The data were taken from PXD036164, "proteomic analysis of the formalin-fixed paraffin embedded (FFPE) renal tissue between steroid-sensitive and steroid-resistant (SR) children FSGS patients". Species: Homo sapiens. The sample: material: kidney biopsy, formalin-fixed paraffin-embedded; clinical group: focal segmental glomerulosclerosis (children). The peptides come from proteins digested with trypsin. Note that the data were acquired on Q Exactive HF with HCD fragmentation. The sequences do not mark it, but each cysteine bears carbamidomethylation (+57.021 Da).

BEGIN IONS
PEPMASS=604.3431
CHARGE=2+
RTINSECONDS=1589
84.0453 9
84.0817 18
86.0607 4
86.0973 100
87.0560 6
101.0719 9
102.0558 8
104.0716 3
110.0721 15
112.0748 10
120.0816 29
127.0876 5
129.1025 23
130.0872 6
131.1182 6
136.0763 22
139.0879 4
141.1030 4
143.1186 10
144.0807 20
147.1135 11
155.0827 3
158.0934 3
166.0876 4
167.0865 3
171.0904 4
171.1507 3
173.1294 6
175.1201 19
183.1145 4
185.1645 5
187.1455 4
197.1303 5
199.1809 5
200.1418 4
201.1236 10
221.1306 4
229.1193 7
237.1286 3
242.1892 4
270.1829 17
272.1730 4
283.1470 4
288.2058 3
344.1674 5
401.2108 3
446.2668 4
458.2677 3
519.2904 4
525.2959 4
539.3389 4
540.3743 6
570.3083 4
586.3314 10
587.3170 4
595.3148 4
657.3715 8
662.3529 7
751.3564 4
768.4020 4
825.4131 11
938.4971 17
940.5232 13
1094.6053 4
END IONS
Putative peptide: IK[+27.9949]LYSESLAR
Est. probability: 70%
Not ruled out: [+27.9949]-IKLYSESLAR (prob. 20%)
Localization is not certain.
Precursor neutral mass: 1206.672 Da
Ions assigned (best match): 84.0453 imm(E-H2O), 86.0973 imm(L/I), 102.0558 imm(E), 136.0763 imm(Y), 158.0934 y1-NH3, 175.1201 y1, 242.1892 a2, 270.1829 b2, 446.2668 y4, 662.3529 y6, 825.4131 y7, 938.4971 y8, 1094.6053 y9